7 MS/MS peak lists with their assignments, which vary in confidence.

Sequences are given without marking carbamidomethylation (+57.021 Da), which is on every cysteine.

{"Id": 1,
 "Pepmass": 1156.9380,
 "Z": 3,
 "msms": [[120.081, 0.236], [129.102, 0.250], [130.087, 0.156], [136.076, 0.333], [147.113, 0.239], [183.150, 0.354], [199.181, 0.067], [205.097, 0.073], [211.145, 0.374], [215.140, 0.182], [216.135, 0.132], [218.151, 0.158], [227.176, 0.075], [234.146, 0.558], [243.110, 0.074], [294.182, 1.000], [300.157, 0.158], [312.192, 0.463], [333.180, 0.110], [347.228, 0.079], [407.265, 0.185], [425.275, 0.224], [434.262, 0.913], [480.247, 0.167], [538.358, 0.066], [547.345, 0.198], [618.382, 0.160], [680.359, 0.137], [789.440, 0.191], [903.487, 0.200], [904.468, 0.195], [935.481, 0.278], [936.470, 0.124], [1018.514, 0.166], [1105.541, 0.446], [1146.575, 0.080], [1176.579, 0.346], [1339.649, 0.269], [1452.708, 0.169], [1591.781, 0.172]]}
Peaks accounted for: 294.182 int PLT-H2O; 434.262 y4; 234.146 y2; 312.192 int PLT; 1105.541 y11; 211.145 int PL; 183.150 int PL-CO; 1176.579 y12; 136.076 Imm-Y; 1339.649 y13; 129.102 y1-H2O; 147.113 y1; 120.081 Imm-F; 425.275 int PLTI; 903.487 y9; 547.345 y5; 904.468 b8; 789.440 y8; 215.140 int LT; 1591.781 b15; 1452.708 y14; 1018.514 y10; 618.382 y6; 300.157 int LEG; 130.087 y1-NH3; 216.135 y2-H2O; 1146.575 b10; 347.228 y3; 227.176 int LL; 243.110 int NQ; 205.097 int FG; 199.181 int LL-CO; 538.358 int PLTIL
Putative peptide: AKDAYNQLLEGLFGAPLTILYASDNGNAISLSK at M+1
Chance of being right: 95%
Calculated mass: 3466.7984 Da
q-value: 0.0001
Taxon: Neurospora crassa

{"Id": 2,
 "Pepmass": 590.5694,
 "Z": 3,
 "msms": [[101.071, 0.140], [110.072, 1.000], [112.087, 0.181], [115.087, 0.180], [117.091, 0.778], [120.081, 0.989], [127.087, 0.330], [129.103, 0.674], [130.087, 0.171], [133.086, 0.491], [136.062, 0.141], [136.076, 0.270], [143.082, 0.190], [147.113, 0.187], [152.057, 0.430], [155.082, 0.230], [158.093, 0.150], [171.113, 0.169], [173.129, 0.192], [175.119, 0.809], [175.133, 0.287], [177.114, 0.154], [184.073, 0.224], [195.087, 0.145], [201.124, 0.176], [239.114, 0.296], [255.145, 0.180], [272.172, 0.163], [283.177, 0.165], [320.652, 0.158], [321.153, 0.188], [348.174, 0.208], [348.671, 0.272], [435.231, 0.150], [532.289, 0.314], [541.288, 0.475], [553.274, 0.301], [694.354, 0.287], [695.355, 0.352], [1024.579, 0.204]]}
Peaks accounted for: 110.072 Imm-H; 175.119 y1; 532.289 y4; 136.076 Imm-Y; 321.153 y2-NH3; 112.087 Imm-R-NH3; 435.231 y3; 158.093 y1-NH3
Putative peptide: S[+79.9663]MSMHTSHGSNPPYR at M+1
Chance of being right: 10%
Next best: SMS[+79.9663]MHTSHGSNPPYR at M+1 (10%); SMSMHTSHGS[+79.9663]NPPYR at M+1 (5%); SMSMHTS[+79.9663]HGSNPPYR at M+1 (5%); something else (70%)
These differ only in where the modification sits.

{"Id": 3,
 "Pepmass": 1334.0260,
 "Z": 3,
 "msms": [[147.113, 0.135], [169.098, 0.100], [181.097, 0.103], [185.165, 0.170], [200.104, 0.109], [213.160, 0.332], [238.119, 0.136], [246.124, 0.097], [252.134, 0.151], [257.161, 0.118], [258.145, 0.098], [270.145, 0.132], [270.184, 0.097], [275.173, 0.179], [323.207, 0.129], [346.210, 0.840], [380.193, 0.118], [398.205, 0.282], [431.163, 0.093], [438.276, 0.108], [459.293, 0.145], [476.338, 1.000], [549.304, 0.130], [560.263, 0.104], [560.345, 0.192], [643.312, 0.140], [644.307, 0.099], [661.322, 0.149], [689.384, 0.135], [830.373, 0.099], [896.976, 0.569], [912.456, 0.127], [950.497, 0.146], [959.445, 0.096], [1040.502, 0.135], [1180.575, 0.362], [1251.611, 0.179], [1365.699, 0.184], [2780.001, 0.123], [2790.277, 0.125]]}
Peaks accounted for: 346.210 y3; 1180.575 y10; 213.160 b2; 398.205 int PATQ; 560.345 y5; 275.173 y2; 1251.611 y11; 185.165 a2; 252.134 int TPA-H2O; 661.322 b6; 950.497 y8; 459.293 y4; 643.312 b6-H2O; 689.384 y6; 1040.502 b10-H2O; 147.113 y1; 270.145 int TPA; 912.456 b9-H2O; 257.161 y2-H2O; 200.104 int AQ; 169.098 int PA; 258.145 y2-NH3; 270.184 int LGV
Putative peptide: IVESMTPATQPGLLGVCLSGAGPTILALATENFETIAQK at M+1
Chance of being right: 85%
Next best: something else (15%)
Calculated mass: 3998.0744 Da
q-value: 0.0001
Taxon: Neurospora crassa

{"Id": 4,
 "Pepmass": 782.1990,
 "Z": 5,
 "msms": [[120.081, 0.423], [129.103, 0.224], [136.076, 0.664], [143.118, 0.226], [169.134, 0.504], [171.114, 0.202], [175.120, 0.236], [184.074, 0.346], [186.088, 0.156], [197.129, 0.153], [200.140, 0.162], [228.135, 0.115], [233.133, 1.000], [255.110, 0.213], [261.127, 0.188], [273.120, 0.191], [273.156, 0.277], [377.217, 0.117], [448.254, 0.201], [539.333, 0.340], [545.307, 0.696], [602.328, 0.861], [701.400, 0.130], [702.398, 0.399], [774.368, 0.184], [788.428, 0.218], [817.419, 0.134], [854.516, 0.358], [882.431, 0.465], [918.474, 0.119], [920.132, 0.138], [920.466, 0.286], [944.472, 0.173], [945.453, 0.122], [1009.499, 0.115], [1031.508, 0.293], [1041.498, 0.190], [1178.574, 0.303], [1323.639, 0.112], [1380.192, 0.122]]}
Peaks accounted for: 602.328 y6; 545.307 y5; 136.076 Imm-Y; 169.134 int PV-CO; 120.081 Imm-F; 702.398 y7 M+1; 920.466 b24^3; 273.156 y5^2; 175.120 y1; 143.118 a2; 788.428 y8; 171.114 b2; 448.254 y4; 197.129 int PV; 701.400 y7; 1380.192 b24^2; 377.217 y3; 1323.639 b23^2
Putative peptide: AVEAFTHLVQ[+0.9840]EVTGDDRWPHLQDIPVYSVGPATTR at M+1
Chance of being right: 35%
Next best: AVEAFTHLVQEVTGDDRWPHLQ[+0.9840]DIPVYSVGPATTR at M+1 (25%); AVEAFTHLVQEVTGDDRWPHLQDIPVYSVGPATTR at M+2 (25%)
Either deamidation, or the instrument picked a heavier isotope.
Taxon: Neurospora crassa

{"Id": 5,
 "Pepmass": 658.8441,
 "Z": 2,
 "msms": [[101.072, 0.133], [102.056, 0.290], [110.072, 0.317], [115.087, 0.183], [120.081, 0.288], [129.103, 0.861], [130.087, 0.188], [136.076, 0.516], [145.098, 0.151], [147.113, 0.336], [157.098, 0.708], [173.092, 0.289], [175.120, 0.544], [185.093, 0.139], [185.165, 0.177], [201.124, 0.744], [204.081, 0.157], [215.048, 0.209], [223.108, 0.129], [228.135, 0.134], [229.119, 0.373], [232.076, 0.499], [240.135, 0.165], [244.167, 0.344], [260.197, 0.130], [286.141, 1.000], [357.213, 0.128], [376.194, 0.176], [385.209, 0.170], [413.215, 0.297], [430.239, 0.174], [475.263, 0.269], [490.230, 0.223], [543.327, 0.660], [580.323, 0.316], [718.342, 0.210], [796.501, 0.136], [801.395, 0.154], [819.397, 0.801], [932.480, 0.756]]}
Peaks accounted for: no assignments
Putative peptide: no peptide assigned

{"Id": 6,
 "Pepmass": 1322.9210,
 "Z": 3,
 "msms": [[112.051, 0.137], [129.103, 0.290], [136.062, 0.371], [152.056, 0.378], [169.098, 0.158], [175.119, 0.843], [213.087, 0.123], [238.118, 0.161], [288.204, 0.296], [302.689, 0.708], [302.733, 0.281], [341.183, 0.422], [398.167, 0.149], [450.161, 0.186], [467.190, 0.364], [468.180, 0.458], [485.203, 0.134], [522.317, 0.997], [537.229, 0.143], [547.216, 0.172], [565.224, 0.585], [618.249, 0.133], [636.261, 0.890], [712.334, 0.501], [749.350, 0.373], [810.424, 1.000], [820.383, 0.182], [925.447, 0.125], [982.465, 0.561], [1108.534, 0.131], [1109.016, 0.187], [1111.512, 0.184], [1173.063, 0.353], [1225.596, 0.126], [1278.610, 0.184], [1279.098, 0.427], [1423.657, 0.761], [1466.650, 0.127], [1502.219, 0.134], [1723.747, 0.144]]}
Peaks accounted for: 810.424 y7; 522.317 y4; 175.119 y1; 1423.657 y13; 982.465 y9; 712.334 y13^2; 341.183 int PDK; 288.204 y2; 1278.610 y25-H3PO4^2; 1111.512 y10; 169.098 int PA; 398.167 b4-H2O; 1723.747 y16; 485.203 b5-H3PO4; 1502.219 y30-H3PO4^2; 1108.534 y22-H3PO4^2; 925.447 y8; 213.087 int PD
Putative peptide: QGTES[+79.9663]PALATSSTPDKPAS[+79.9663]LAAGNEPSQEGDSSNPHIR at M+2
Chance of being right: 55%
Next best: QGT[+79.9663]ESPALATSSTPDKPAS[+79.9663]LAAGNEPSQEGDSSNPHIR at M+2 (15%); something else (30%)
These differ only in where the modification sits.

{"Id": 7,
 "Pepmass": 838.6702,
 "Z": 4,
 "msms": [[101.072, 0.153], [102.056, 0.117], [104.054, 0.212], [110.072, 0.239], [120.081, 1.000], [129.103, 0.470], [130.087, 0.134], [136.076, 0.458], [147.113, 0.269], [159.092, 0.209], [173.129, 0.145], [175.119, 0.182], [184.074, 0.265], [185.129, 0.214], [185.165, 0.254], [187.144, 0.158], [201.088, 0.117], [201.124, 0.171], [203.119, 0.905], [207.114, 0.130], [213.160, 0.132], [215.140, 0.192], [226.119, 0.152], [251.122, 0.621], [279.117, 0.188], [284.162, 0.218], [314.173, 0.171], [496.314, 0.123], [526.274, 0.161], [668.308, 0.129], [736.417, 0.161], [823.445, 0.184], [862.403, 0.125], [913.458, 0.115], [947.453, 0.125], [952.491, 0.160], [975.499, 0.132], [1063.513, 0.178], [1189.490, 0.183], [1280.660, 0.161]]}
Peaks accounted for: 120.081 Imm-F; 129.103 y1-H2O; 136.076 Imm-Y; 147.113 y1; 104.054 Imm-M; 952.491 y16^2; 101.072 Imm-Q; 130.087 y1-NH3; 207.114 a2; 947.453 b9; 102.056 Imm-E; 913.458 y7
Putative peptide: AYVNEEVAAAEAMPPPEANQQILFEDIYVK at M+2
Chance of being right: 60%
Next best: something else (40%)

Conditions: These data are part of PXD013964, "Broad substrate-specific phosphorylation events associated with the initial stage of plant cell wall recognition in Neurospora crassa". Biological source: Neurospora crassa. Digest: trypsin. Note that the instrument was Q Exactive.